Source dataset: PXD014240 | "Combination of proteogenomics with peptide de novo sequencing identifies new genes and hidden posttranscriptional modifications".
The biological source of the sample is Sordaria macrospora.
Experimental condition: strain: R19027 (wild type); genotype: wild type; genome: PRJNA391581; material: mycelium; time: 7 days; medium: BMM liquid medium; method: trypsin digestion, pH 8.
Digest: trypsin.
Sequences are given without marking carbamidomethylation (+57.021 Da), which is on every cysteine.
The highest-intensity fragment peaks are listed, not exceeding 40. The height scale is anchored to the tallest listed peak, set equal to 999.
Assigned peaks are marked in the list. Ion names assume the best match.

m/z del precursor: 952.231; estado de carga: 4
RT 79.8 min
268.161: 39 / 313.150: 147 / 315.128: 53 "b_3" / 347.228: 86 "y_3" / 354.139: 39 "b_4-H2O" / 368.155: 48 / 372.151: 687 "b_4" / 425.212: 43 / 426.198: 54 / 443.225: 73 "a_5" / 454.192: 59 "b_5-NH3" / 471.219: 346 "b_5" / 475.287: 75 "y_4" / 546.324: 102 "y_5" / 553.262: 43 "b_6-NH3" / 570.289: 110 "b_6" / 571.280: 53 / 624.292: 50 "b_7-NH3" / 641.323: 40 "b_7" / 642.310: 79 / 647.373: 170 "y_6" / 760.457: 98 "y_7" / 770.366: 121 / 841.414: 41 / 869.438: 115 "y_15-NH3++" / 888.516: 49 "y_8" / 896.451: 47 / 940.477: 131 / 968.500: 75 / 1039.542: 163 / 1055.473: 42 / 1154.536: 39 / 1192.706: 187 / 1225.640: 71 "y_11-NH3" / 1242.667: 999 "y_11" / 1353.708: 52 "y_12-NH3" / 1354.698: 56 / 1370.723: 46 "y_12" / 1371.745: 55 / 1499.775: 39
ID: [Acetyl]-ASNGVVAPVASSEAQVVADEQQQQQPEQQLTAQISK, probable, 90%
Modified residues: acetylation on the N-terminus; Calculated mass: 3804.8766 Da; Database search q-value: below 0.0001; Measured neutral mass: 3804.895 Da; Residues the ladder does not order: A1-N3, P8-Q24, P26-Q28, I34-K36